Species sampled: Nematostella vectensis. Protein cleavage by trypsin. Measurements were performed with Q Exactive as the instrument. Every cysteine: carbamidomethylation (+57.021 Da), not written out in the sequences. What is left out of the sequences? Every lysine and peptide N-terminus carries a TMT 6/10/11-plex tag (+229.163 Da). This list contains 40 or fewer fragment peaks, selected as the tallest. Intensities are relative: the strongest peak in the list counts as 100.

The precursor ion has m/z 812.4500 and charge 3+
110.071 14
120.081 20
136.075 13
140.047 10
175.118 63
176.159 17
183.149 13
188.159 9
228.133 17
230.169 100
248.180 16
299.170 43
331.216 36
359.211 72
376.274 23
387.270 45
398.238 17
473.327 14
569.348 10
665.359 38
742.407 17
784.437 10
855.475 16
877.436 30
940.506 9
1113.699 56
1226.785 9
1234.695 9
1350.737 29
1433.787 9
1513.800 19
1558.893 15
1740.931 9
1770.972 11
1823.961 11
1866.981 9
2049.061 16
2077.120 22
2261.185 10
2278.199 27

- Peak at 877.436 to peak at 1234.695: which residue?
  Gap of 357.259 observed, consistent with residue mass 357.258 for lysine (K) with a TMT 6/10/11-plex tag.

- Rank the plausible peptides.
  EPITNAFAQKPDYDVIR
Estimated confidence: 0.99

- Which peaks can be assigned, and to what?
  Imm-F at 120.08 | Imm-Y at 136.08 | y1 at 175.12 | whole tag at 230.17 | a1 at 331.22 | b1 at 359.21 | y3 at 387.27 | b3 at 569.35 | y5 at 665.36 | b5 at 784.44 | b6 at 855.48 | y7 at 877.44 | y8 at 1234.70 | y10 at 1433.79 | b10 at 1558.89 | b12 at 1770.97 | y14 at 1866.98 | b14 at 2049.06 | y16 at 2077.12

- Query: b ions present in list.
  b1, b3, b5, b6, b10, b12 and b14.